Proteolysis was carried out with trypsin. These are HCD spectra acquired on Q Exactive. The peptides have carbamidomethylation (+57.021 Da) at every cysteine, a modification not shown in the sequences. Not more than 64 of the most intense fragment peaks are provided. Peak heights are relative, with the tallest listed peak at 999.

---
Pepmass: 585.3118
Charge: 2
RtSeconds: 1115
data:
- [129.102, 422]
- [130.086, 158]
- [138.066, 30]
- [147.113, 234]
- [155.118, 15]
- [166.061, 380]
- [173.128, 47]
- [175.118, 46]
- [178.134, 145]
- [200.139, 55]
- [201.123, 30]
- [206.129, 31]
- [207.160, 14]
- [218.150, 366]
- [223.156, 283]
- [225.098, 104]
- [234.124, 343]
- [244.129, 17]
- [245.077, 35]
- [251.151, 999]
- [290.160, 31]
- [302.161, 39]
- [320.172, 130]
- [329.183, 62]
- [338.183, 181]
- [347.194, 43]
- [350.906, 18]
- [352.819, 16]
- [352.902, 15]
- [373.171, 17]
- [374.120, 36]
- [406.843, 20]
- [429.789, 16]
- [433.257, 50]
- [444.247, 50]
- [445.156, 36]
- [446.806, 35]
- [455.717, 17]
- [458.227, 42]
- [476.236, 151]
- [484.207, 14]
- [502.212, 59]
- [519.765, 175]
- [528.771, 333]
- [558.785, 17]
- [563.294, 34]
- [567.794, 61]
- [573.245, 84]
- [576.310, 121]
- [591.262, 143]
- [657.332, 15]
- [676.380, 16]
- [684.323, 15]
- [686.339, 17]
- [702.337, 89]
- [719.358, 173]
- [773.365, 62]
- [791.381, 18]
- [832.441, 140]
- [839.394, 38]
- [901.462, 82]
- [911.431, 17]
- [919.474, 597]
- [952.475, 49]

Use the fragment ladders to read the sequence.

The precursor m/z of 585.3118 at charge 2+ translates to a neutral mass of 1168.609 Da.

From a start of water plus a proton (19.018), the y ions read from the C-terminal end:
y1 147.113: +128.095 = K
y2 218.150: +71.037 = A
y3 347.194: +129.044 = E
y4 476.236: +129.042 = E
y5 591.262: +115.026 = D
y6 719.358: +128.096 = K
y7 832.441: +113.083 = L/I
y8 919.474: +87.033 = S
Remainder from the last y ion to MH+: 250.14 = possibly H + L/I

Reading from the N-terminal end, the b series starts at a proton (1.007):
b2 251.151: +250.144 = possibly H + L/I
b3 338.183: +87.032 = S
b(n) 952.475: +614.292 = a gap, left open
From the last b ion to the whole peptide (MH+ - H2O): 199.13 = possibly A + K

What the steps support is (250.144 Da)SLKDEEAK; they leave the rest open. Leu and Ile weigh the same, so both are written L.

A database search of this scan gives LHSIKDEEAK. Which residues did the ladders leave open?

250.144 Da is LH, whose residues add up to 250.143.
The peptide's calculated mass is 1168.609 Da.

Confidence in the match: 99%
Ions assigned:
- 251.151: b2
- 919.474: y8
- 129.102: y1-H2O
- 218.150: y2
- 528.771: y9²⁺
- 223.156: a2
- 147.113: y1
- 338.183: b3
- 519.765: y9-H2O²⁺
- 719.358: y6
- 130.086: y1-NH3
- 476.236: y4
- 591.262: y5
- 832.441: y7
- 320.172: b3-H2O
- 576.310: precursor-H2O²⁺
- 225.098: int HS
- 702.337: y6-NH3
- 901.462: y8-H2O
- 329.183: y3-H2O
- 502.212: int KDEE
- 200.139: y2-H2O
- 433.257: b4-H2O
- 444.247: int SIKD
- 952.475: b8
- 347.194: y3
- 458.227: y4-H2O
- 374.120: int DEE
- 445.156: int DEEA
- 245.077: int DE
- 201.123: y2-NH3
- 244.129: int KD
- 373.171: int KDE
- 676.380: b6-H2O